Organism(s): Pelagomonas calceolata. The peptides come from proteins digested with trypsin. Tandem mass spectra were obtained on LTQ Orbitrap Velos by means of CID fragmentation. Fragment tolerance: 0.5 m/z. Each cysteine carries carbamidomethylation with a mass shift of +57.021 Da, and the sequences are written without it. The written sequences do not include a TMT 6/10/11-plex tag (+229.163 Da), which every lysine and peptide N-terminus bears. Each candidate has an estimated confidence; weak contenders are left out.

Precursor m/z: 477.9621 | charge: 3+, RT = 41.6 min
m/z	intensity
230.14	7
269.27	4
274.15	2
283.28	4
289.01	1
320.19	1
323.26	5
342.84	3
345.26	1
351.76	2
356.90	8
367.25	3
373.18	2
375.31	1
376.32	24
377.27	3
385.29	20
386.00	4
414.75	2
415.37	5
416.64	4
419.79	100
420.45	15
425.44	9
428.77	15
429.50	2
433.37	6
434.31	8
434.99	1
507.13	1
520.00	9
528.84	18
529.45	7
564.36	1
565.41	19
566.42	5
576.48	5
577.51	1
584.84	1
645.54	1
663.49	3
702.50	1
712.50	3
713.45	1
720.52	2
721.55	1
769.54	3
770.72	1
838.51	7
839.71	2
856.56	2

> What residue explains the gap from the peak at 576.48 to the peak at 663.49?
Observed 87.01, residue mass 87.03, matched to serine (S).

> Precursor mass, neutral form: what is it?
1430.864 Da, obtained as 3 × (m/z − 1.00728).

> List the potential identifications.
HVVFGSVTK
Assignment confidence: 99%

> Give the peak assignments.
283.28: b3²⁺
356.90: b4²⁺
367.25: b1
376.32: y1
377.27: y1 isotope
385.29: b5²⁺
419.79: b6-H2O²⁺
425.44: y6-H2O²⁺
428.77: b6²⁺
434.31: y6²⁺
520.00: b8-H2O²⁺
528.84: b8²⁺
565.41: b3
566.42: b3 isotope
576.48: y3
577.51: y3 isotope
663.49: y4
712.50: b4
713.45: b4 isotope
720.52: y5
721.55: y5 isotope
769.54: b5
770.72: b5 isotope
838.51: b6-H2O
839.71: b6-H2O isotope

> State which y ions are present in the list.
y1, y3, y4, y5 and y6.

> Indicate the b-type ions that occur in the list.
b1, b3, b4, b5, b6 and b8.